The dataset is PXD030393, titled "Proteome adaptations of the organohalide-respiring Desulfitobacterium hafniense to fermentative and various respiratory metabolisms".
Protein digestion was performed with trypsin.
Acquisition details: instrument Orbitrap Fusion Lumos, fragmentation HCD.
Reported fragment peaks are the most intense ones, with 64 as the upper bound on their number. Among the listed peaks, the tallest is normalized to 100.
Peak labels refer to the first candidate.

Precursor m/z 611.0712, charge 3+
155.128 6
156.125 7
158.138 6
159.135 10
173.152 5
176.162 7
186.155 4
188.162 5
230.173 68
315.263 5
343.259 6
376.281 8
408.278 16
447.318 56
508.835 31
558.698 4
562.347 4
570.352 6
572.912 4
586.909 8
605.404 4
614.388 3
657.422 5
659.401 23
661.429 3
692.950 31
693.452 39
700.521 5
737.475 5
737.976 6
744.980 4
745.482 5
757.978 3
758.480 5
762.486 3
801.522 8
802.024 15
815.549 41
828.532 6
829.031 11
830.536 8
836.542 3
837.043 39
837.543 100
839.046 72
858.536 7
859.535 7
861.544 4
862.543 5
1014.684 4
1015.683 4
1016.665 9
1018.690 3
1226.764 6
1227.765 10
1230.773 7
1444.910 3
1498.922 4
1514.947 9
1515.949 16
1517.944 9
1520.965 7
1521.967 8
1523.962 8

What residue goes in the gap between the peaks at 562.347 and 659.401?
The separation is 97.054, consistent with proline (P) at residue mass 97.053.

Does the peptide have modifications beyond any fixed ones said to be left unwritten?
Yes, a TMT 6/10/11-plex tag on the N-terminus, a TMT 6/10/11-plex tag on K2, a TMT 6/10/11-plex tag on K4 and a TMT 6/10/11-plex tag on K8.

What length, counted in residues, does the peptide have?
It contains 8 residues.

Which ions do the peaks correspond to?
{"y(1)": 376.281, "y(2)": 447.318, "y(3)": 562.347, "y(4)": 659.401, "y(5)": 1016.665, "y(5)(2+)": 508.835, "y(7)(2+)": 744.980, "b(1)": 343.259, "b(2)": 700.521, "b(3)": 815.549, "b(3)(2+)": 408.278, "b(4)(2+)": 586.909, "b(6)(2+)": 692.950, "a(1)": 315.263, "internal-DK[TMT6plex]P": 570.352, "whole tag": 230.173, "b(6)(2+) 13C": 693.452, "y(7)(2+) 13C": 745.482}

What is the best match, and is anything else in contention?
[TMT6plex]-LK[TMT6plex]DK[TMT6plex]PDAK[TMT6plex] [0.99]